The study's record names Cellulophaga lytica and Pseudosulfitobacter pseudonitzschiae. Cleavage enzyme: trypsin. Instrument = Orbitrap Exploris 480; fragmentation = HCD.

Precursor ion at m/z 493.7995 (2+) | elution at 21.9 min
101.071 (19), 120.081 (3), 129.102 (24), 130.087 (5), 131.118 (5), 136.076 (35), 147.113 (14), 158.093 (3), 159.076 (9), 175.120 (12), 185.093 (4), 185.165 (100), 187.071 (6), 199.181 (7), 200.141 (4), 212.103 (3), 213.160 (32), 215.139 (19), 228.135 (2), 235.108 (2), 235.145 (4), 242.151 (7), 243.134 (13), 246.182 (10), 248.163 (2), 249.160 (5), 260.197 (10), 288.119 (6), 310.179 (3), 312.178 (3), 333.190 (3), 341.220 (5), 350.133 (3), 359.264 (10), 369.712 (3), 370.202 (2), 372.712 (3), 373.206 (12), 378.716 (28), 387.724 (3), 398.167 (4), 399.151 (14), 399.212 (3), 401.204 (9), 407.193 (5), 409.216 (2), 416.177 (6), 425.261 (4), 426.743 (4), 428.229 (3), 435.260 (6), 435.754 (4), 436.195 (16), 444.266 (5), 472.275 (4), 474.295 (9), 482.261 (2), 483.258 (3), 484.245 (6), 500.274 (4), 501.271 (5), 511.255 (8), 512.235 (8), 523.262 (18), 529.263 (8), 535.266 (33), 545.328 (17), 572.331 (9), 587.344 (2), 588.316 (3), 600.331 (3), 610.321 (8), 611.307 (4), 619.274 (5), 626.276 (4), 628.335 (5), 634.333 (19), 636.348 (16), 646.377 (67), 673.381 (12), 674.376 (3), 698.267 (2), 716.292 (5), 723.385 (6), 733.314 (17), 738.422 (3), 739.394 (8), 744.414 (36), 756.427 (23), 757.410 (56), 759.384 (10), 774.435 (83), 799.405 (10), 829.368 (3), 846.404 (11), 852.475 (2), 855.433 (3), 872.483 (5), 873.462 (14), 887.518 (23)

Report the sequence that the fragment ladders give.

Precursor m/z 493.7995 at 2+ works out to 985.584 Da neutral mass.

y series, C-terminal end first, starting from the mass of water plus a proton (19.018):
y1 147.113: +128.095 = K
y2 246.182: +99.069 = V
y3 359.264: +113.082 = L/I
y4 474.295: +115.031 = D
y5 545.328: +71.033 = A
y6 646.377: +101.049 = T
y7 774.435: +128.058 = Q
y8 887.518: +113.083 = L/I
Beyond the last y ion, up to the whole peptide (MH+): 99.07 = V

The b series goes from the N-terminus, and its starting value is a proton (1.007):
b2 213.160: +212.153 = a gap consistent with L/I + V
b3 341.220: +128.060 = Q
b 628.335: +287.115 = a gap consistent with T + W
From the end of the b ladder to the whole peptide (MH+, less water): 340.25 = a gap, not read here

With a calculated mass of 985.581 Da, VLQTADLVK is the matched peptide. The masses do not tell L from I, so that choice is not read from the ladders.

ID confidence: 99%
Peak identities:
m/z 101.071: imm Q
m/z 129.102: y1-H2O+
m/z 130.087: y1-NH3+
m/z 147.113: y1+
m/z 159.076: internal AD-CO
m/z 185.165: a2+
m/z 187.071: internal AD
m/z 213.160: b2+
m/z 242.151: internal LQ
m/z 246.182: y2+
m/z 288.119: internal TAD
m/z 341.220: b3+
m/z 359.264: y3+
m/z 378.716: y7-H2O++
m/z 387.724: y7++
m/z 401.204: internal TADL
m/z 416.177: internal QTAD
m/z 435.260: y8-H2O++
m/z 435.754: y8-NH3++
m/z 444.266: y8++
m/z 474.295: y4+
m/z 545.328: y5+
m/z 610.321: b6-H2O+
m/z 611.307: b6-NH3+
m/z 628.335: b6+
m/z 646.377: y6+
m/z 756.427: y7-H2O+
m/z 757.410: y7-NH3+
m/z 774.435: y7+
m/z 887.518: y8+
Another precursor seems to contribute: LEATFLHR/2 at m/z 493.78, with y1+ 175.120, b2+ 243.134, y2+ 312.178, y3+ 425.261, y4+ 572.331, y5+ 673.381, y6+ 744.414, y7+ 873.462